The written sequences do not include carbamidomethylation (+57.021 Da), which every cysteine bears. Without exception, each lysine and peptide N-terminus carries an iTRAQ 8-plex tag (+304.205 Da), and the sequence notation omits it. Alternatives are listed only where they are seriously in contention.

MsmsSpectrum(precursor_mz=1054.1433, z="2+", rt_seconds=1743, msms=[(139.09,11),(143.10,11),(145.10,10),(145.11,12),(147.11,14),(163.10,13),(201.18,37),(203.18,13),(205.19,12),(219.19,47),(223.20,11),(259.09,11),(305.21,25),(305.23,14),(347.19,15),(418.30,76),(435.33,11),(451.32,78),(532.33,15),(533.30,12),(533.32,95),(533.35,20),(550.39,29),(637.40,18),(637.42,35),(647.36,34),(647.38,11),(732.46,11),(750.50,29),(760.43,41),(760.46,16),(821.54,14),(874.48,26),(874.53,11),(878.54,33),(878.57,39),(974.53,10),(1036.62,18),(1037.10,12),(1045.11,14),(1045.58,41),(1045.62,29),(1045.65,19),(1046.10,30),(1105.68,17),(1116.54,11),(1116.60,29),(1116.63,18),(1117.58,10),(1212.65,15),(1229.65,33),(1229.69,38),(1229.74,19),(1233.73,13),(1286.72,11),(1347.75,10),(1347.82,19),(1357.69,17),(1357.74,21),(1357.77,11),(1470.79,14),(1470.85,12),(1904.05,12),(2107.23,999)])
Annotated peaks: 418.30 -> b1, 451.32 -> y1, 533.32 -> b2, 550.39 -> y2, 637.42 -> y3, 647.36 -> b3, 750.50 -> y4, 760.46 -> b4, 821.54 -> y5, 874.48 -> b5, 878.57 -> y6, 1045.11 -> precursor-H2O++, 1045.62 -> precursor-NH3++, 1105.68 -> y8, 1116.60 -> b7, 1212.65 -> b8-NH3, 1229.69 -> b8, 1233.73 -> y9, 1286.72 -> b9, 1357.74 -> b10, 1470.85 -> b11, 2107.23 -> precursor
Proposed sequence: IDNLNQNIGALSVK (99%)
Error: +21.9 ppm | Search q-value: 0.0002 | Precursor neutral mass: 2106.272 Da

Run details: Material from Arachis hypogaea was analysed. The sample: run type: fraction series; material: shell; extract: high-pH reversed-phase peptide fraction; itraq channels: mixed treatment conditions. Digestion enzyme: trypsin. Spectrometer: TripleTOF 5600.